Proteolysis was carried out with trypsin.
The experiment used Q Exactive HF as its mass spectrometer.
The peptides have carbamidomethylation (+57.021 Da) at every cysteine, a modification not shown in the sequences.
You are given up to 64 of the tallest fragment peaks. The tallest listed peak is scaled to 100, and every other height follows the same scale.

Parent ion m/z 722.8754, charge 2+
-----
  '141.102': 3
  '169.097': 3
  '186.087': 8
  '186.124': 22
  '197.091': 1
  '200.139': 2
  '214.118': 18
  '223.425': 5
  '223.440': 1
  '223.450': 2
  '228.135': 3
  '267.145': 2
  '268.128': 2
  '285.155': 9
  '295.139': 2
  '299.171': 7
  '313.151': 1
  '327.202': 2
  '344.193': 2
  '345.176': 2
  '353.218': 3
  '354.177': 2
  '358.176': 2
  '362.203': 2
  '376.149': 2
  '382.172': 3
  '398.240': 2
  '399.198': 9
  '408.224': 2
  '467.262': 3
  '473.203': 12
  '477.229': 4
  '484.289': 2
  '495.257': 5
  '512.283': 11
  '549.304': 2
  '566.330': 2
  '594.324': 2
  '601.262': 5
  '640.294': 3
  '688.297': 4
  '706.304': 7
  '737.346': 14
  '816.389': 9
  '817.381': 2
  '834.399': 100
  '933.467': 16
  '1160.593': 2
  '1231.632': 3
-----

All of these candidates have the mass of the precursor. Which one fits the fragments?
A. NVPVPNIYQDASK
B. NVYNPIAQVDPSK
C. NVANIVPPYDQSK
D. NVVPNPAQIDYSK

C, namely NVANIVPPYDQSK.

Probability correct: 0.99
Interpreted peaks: 186.09: int(AN), 186.12: a2, 197.09: b2-NH3, 200.14: int(NI-CO), 214.12: b2, 228.14: int(NI), 267.15: b3-H2O, 268.13: b3-NH3, 285.16: b3, 299.17: int(ANI), 327.20: int(NIV), 344.19: y3-H2O, 345.18: y3-NH3, 358.18: int(PPY), 362.20: y3, 376.15: int(PYD), 382.17: b4-NH3, 398.24: int(VANI), 399.20: b4, 473.20: int(PPYD), 477.23: y4, 484.29: a5, 495.26: b5-NH3, 512.28: b5, 594.32: b6-NH3, 601.26: int(PPYDQ), 640.29: y5, 688.30: int(PPYDQS), 737.35: y6, 816.39: y7-H2O, 834.40: y7, 933.47: y8, 1160.59: y10, 1231.63: y11